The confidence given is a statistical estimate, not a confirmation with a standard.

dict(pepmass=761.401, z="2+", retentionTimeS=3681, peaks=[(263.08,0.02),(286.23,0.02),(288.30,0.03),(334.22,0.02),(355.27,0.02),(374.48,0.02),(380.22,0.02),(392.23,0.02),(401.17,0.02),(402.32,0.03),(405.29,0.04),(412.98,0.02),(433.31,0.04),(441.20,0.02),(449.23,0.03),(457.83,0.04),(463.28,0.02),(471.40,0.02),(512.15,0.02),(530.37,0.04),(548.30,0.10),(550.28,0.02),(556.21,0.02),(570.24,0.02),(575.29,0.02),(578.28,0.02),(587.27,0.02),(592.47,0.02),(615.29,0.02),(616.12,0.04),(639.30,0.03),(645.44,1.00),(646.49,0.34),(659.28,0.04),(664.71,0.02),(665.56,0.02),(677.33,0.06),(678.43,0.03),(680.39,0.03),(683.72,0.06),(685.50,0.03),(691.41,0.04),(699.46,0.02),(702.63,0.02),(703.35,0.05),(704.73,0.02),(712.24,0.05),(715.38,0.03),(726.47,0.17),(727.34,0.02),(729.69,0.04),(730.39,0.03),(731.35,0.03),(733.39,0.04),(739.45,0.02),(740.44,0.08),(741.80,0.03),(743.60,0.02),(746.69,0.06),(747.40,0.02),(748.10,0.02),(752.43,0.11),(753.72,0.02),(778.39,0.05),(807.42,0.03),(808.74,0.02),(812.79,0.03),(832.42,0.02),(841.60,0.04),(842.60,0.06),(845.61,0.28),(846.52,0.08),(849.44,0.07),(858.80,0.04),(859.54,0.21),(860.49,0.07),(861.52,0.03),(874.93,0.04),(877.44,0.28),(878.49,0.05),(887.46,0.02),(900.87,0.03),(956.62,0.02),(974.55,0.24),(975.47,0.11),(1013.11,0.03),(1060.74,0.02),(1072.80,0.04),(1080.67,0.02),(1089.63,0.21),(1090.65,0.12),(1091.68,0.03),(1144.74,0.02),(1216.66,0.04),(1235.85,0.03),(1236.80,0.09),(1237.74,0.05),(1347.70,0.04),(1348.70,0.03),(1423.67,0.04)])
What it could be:
1) VGEFDESLPFLLR - 0.99
Elemental formula: C71H108N16O21; Order taken from the database: V1-E3, S7-L8, P9-L11, L12-R13
Annotated peaks: 286.23 = b3+ | 288.30 = y2+ | 405.29 = a4+ | 433.31 = b4+ | 548.30 = b5+ | 645.44 = y5+ | 646.49 = y5+ iso1 | 659.28 = b6-H2O+ | 677.33 = b6+ | 678.43 = b6+ iso1 | 752.43 = precursor-H2O++ | 845.61 = y7+ | 846.52 = y7+ iso1 | 849.44 = a8+ | 859.54 = b8-H2O+ | 860.49 = b8-H2O+ iso1 | 877.44 = b8+ | 878.49 = b8+ iso1 | 974.55 = y8+ or b9+ | 1089.63 = y9+ | 1090.65 = y9+ iso1 | 1216.66 = b11-H2O+ | 1236.80 = y10+ | 1237.74 = y10+ iso1

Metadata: Derived from Acanthamoeba castellanii. The study characterises extracellular vesicles released by the free-living amoeba Acanthamoeba castellanii and tests their effects on host cells. Vesicles purified from culture supernatant were profiled by label-free LC-MS/MS proteomics in a single run. Sample conditions: strain: ATCC 30010; material: extracellular vesicles from culture supernatant; medium: PYG medium (proteose peptone yeast extract glucose); extract: exosome-like vesicle protein, trypsin digest, desalted. Digestion was done with trypsin. The mass spectrometer used was LTQ Orbitrap, with CID as the fragmentation method. Expect fragment mass errors of up to 0.5 m/z.